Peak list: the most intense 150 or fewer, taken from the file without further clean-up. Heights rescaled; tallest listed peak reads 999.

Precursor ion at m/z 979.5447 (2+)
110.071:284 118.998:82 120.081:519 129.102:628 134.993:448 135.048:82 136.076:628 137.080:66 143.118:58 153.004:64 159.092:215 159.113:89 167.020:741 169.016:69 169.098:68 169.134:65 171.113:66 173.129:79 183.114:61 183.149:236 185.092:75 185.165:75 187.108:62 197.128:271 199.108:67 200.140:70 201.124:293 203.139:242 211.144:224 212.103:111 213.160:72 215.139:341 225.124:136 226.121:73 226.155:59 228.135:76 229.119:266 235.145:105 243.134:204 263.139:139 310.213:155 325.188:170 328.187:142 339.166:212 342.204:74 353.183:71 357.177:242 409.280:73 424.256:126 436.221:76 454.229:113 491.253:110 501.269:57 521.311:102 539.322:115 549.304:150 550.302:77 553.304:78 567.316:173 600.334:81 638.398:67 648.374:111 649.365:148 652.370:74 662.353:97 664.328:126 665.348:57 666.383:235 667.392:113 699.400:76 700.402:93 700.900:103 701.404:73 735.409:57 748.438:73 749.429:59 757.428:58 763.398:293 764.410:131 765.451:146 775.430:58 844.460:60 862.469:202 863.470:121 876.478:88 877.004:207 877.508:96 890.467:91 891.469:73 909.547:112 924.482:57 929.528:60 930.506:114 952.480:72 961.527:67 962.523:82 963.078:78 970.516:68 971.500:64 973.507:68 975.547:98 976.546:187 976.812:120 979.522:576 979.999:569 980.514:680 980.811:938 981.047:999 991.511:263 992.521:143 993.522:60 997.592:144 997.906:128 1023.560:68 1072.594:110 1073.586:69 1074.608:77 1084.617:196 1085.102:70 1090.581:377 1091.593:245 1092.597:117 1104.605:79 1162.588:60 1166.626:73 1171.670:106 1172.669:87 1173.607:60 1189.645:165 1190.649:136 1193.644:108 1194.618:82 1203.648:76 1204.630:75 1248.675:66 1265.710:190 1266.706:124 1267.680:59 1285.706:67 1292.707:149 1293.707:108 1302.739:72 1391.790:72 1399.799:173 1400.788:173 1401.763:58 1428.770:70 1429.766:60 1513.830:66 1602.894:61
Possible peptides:
1. EINPLVVTKDGVYVLDLA | high, 99%
Mods: none | Molecular formula: C90H148N20O28 | Calculated monoisotopic mass: 1957.0772 Da | Error: -1.2 ppm | Matched intensity: 23% | Bond coverage: 9 of 17 | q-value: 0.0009 | Source protein: ATP-citrate synthase (ACLY, P53396) | Location: 201-218 | Observed mass: 1957.075 Da | Order taken from the database: E1-I2, T8-V12, V14-D16, L17-A18
Assignments: 203.139 y2 | 1193.644 y11 | 1292.707 y12 | 1391.790 y13 | 243.134 b2 | 357.177 b3 | 454.229 b4 | 567.316 b5 | 666.383 b6 | 765.451 b7 | 1265.710 b12 | 1428.770 b13 | 225.124 b2-H2O | 339.166 b3-H2O | 436.221 b4-H2O | 549.304 b5-H2O | 648.374 b6-H2O | 649.365 b6-NH3 | 1248.675 b12-NH3 | 215.139 a2 | 539.322 a5 | 310.213 PLV internal | 325.188 INP internal | 328.187 VLD internal | 342.204 LDL internal | 409.280 PLVV internal | 424.256 NPLV internal | 491.253 YVLD internal | 136.076 imm Y | 137.080 imm Y M+1 | 667.392 b6 M+1 | 1266.706 b12 M+1 | 1293.707 y12 M+1 | 1429.766 b13 M+1

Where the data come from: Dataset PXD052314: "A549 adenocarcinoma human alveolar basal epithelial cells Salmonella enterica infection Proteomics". Species in the dataset: Escherichia coli and Homo sapiens. Conditions of this sample: strain: A549; material: cells. Digestion: none; peptides measured without protease treatment. Measured on Orbitrap Exploris 480 (HCD).